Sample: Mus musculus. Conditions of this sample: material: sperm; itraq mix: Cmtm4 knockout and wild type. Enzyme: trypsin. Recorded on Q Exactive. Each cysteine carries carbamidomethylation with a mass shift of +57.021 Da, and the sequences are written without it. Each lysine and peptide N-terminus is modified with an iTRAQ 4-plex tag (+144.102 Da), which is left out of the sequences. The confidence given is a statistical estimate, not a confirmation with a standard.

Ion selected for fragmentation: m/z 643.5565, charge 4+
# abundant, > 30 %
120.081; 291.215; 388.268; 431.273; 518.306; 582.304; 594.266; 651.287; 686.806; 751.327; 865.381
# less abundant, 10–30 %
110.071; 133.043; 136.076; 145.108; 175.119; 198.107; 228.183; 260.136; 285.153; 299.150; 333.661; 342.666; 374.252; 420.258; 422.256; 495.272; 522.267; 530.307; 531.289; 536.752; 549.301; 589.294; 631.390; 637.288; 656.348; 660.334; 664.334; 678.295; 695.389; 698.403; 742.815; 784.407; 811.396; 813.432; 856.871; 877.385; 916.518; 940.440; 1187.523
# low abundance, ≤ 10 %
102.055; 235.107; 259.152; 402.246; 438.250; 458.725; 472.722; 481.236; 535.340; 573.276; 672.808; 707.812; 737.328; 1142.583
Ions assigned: immonium E 102.06, immonium F 120.08, immonium C(cam) 133.04, cleaved tag 145.11, y1 291.22, y2-CH4SO 374.25, y3-CH4SO 431.27, y2 438.25, b6²⁺ 472.72, y3 495.27, y4-CH4SO 518.31, b7²⁺ 536.75, y4 582.30, b8²⁺ 594.27, y5-CH4SO 631.39, b9²⁺ 651.29, b4 656.35, b10-NH3²⁺ 678.30, b10²⁺ 686.81, y5 695.39, b11-NH3²⁺ 742.82, b11²⁺ 751.33, b5 784.41, b13-NH3²⁺ 856.87, b13²⁺ 865.38, b8 1187.52
Proposed sequence: RPEEQCQDNAELDFISGM[Oxidation]K (99%)
Modifications: oxidation on M18
Formula: C101[13C]6H171N29[15N]2O38S2
Matched intensity: 64%
Backbone bonds with an ion: 14 of 18
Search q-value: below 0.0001
Source protein: A-kinase anchor protein 4 (Akap4, Q60662)
Protein positions: 671-689
Taxon: Mus musculus
Precursor neutral mass: 2570.197 Da
Residues whose order the peaks leave open: R1-E4, L12-D13